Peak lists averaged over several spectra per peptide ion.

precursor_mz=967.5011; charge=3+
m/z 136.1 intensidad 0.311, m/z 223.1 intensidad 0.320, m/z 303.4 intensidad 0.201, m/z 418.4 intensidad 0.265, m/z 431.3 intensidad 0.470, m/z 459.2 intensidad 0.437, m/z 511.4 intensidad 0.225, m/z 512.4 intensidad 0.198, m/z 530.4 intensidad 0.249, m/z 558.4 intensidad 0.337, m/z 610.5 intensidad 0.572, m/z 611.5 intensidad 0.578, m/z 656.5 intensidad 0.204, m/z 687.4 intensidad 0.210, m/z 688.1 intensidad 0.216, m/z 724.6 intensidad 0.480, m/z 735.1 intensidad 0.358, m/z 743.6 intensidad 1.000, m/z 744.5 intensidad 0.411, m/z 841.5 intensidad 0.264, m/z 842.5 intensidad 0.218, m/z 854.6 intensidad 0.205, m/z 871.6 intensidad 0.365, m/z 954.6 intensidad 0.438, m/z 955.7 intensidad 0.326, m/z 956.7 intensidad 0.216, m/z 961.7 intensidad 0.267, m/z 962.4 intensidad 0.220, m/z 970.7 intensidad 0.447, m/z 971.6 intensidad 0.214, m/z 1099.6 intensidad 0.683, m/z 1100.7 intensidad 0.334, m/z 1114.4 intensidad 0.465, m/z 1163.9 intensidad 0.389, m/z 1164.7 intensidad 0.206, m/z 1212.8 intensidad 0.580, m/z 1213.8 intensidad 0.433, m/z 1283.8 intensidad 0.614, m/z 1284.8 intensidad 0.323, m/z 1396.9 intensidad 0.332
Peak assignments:
y6 743.6
y9 1099.6
y11 1283.8
y10 1212.8
y20++ 1114.4
y8 970.7
y10 13C 1213.8
y6 13C 744.5
y21++ 1163.9
y7 871.6
b5-NH3 558.4
y9 13C 1100.7
y12 1396.9
y11 13C 1284.8
imm Y 136.1
y3 418.4
y8 13C 971.6
b13-H2O++ 687.4
y7-NH3 or y15-H2O++ 854.6
b6-H2O 656.5
y2 303.4
Top candidate: QPSYVVTADDVDTLLAIEVQPLDDRK
Conf.: 90%
Modified residues: none
Molecular formula: C127H206N32O45
Calculated mass: 2899.4815 Da
Order taken from the database: Q1-V5, T7-L14, P21-D23, R25-K26

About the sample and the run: Sample from Zea mays. Ion dissociation was performed by HCD. Expect fragment mass errors of up to 0.5 m/z.